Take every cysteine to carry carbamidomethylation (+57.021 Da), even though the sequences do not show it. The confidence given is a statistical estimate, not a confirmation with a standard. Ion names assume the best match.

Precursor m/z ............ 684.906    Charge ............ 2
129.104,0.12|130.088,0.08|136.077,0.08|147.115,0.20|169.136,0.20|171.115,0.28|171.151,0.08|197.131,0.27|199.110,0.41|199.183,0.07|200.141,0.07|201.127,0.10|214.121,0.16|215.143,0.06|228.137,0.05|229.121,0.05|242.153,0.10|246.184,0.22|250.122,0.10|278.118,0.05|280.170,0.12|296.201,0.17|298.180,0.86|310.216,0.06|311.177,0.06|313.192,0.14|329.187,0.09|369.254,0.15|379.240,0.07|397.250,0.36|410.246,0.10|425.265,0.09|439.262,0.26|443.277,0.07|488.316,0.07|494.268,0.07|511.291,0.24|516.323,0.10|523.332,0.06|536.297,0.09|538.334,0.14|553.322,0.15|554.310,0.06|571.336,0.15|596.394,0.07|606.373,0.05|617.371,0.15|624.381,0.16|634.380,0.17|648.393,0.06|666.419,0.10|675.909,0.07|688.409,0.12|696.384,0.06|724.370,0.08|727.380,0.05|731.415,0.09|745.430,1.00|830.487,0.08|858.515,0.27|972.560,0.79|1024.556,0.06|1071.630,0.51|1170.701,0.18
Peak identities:
y1 +K	147.115
y2 +V	246.184
y5 +GNV	516.323
y6 +T	617.371
y7 +A	688.409
y8 +G	745.430
y9 +I	858.515
y10 +N	972.560
y11 +V	1071.630
y12 +V	1170.701
y13²⁺ +P	634.380
b2 +TP	199.110
b3 +V	298.180
b4 +V	397.250
b5 +N	511.291
b6 +I	624.381
b11	1024.556
y1-H2O	129.104
y1-NH3	130.088
b3-H2O	280.170
b4-H2O	379.240
b5-NH3	494.268
b6-H2O	606.373
a2	171.115
a4	369.254
internal PV-CO	169.136
internal PV	197.131
internal NI-CO	200.141
internal VN	214.121
internal NI	228.137
internal IGA	242.153
internal PVV	296.201
internal VVN	313.192
internal PVVN	410.246
internal PVVNI	523.332
Candidates, best first: {"TPVVNIGATGNVVK": "99%"}
Modifications: none
Molecular formula: C60H105N17O19
Calculated monoisotopic mass: 1367.7773 Da
Explained intensity: 76%
Bonds covered: 12 of 13
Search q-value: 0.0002
Organism: Carnobacterium maltaromaticum
Precursor neutral mass: 1367.797 Da
Order not shown by the fragments: G10-N11

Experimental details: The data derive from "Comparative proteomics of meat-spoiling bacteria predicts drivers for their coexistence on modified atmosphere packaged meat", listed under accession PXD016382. Sample details: material: bacterial cells; medium: meat simulation medium; time: exponential growth phase. Protease: trypsin. Data were collected with HCD fragmentation on Q Exactive HF-X.